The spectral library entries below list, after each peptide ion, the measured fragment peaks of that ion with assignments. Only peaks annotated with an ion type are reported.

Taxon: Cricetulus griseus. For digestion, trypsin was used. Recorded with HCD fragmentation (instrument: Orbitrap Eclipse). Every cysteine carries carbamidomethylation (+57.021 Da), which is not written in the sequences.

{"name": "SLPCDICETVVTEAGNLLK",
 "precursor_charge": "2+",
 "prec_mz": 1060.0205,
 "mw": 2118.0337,
 "peaks": [[173.13, 76, "a_2"], [201.12, 28, "b_2"], [230.10, 67, "internal PC-28"], [258.09, 140, "internal PC"], [260.20, 35, "y_2"], [276.06, 17, "internal CD"], [373.12, 335, "internal PCD"], [458.21, 99, "b_4"], [486.20, 219, "internal LPCD"], [544.34, 70, "y_5"], [555.22, 32, "b_5-18"], [573.24, 23, "b_5"], [598.35, 23, "y_6-17"], [615.38, 103, "y_6"], [646.23, 56, "internal PCDIC"], [658.32, 27, "a_6"], [668.31, 38, "b_6-18"], [686.31, 30, "b_6"], [744.43, 62, "y_7"], [845.47, 221, "y_8"], [944.54, 251, "y_9"], [950.95, 88, "y_17-18^2"], [957.38, 66, "b_8-18"], [959.96, 1000, "y_17^2"], [975.38, 94, "b_8"], [1016.50, 33, "y_18^2"], [1043.60, 111, "y_10"], [1144.66, 186, "y_11"], [1157.50, 22, "b_10-18"], [1175.52, 30, "b_10"], [1273.69, 128, "y_12"], [1416.70, 34, "y_13-17"], [1433.73, 366, "y_13"], [1546.81, 104, "y_14"], [1661.85, 125, "y_15"], [1821.86, 35, "y_16"]]}
Est. probability: 0.99

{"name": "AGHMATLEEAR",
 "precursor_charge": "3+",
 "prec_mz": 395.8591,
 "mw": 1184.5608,
 "peaks": [[158.09, 97, "y_1-17"], [175.12, 377, "y_1"], [179.10, 59, "y_3-18^2"], [187.14, 75, "internal TL-28"], [195.09, 72, "internal GH"], [215.14, 59, "internal TL"], [229.13, 70, "y_2-17"], [243.13, 42, "internal LE"], [246.16, 600, "y_2"], [266.12, 284, "b_3"], [269.11, 39, "internal HM"], [276.12, 68, "b_6-18^2"], [285.13, 54, "b_6^2"], [309.16, 41, "y_5^2"], [332.67, 42, "b_7-18^2"], [357.19, 125, "y_3-18"], [358.18, 42, "y_3-17"], [375.20, 575, "y_3"], [468.20, 192, "b_5"], [486.23, 301, "y_4-18"], [504.24, 1000, "y_4"], [541.26, 54, "a_6"], [551.24, 386, "b_6-18"], [569.25, 409, "b_6"], [617.32, 181, "y_5"], [664.33, 91, "b_7-18"], [682.33, 63, "b_7"]]}
Est. probability: 0.99